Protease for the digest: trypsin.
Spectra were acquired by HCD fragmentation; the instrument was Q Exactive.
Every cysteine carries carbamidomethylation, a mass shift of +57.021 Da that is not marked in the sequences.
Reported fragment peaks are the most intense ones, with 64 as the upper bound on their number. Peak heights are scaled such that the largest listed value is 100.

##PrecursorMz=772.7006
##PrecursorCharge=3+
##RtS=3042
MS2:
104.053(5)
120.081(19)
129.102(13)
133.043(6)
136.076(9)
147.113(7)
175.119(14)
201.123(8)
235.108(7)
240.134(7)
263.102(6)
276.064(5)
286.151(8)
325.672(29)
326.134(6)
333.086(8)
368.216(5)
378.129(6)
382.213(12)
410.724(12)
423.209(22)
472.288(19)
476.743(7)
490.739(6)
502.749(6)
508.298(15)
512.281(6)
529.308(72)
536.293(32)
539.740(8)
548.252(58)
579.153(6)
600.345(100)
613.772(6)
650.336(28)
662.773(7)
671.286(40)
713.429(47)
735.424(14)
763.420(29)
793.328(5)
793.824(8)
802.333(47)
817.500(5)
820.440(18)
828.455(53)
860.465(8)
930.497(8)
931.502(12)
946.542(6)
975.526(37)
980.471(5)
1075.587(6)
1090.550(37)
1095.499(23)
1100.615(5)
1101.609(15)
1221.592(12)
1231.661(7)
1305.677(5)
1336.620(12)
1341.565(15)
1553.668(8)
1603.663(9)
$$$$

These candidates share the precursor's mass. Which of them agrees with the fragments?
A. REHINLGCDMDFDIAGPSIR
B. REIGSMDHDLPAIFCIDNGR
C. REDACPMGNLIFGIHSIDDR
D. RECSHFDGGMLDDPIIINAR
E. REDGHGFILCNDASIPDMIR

Option A, REHINLGCDMDFDIAGPSIR. The matched b and y ions number 29 for A, 2 for B, 2 for C, 2 for D and 2 for E.

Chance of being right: 0.99
Fragment ions: imm M at 104.053 | imm F at 120.081 | imm C(cam) at 133.043 | y1 at 175.119 | SI internal at 201.123 | DF-CO internal at 235.108 | DF internal at 263.102 | CD internal at 276.064 | b2 at 286.151 | b5++ at 325.672 | GCD internal at 333.086 | DFD internal at 378.129 | b6++ at 382.213 | b7++ at 410.724 | b3 at 423.209 | y4 at 472.288 | b8++ at 490.739 | a4 at 508.298 | y5-NH3 at 512.281 | y5 at 529.308 | b4 at 536.293 | b9-NH3++ at 539.740 | b9++ at 548.252 | y6 at 600.345 | b10++ at 613.772 | b5 at 650.336 | b11-NH3++ at 662.773 | b11++ at 671.286 | y7 at 713.429 | a6 at 735.424 | b6 at 763.420 | b13-H2O++ at 793.328 | b13-NH3++ at 793.824 | b13++ at 802.333 | b7 at 820.440 | y8 at 828.455 | y9 at 975.526 | b8 at 980.471 | y10 at 1090.550 | b9 at 1095.499 | y11 at 1221.592 | y12 at 1336.620 | b11 at 1341.565 | y14 at 1553.668 | b13 at 1603.663